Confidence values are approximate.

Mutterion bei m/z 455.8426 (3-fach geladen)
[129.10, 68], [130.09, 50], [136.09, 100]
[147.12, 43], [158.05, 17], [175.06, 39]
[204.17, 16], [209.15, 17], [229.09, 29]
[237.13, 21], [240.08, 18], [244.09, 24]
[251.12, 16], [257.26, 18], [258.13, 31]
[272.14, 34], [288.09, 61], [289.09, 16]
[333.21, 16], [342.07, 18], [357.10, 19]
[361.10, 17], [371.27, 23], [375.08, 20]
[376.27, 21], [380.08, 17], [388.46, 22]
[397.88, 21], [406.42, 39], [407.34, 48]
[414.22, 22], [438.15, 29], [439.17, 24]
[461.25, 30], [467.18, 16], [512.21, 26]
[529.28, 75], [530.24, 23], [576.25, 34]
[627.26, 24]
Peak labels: none
Sequence: unidentified

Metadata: Organism: Mus musculus. Acquisition instrument: Orbitrap Fusion Lumos. The fragment scans are low resolution (about ±0.5 m/z).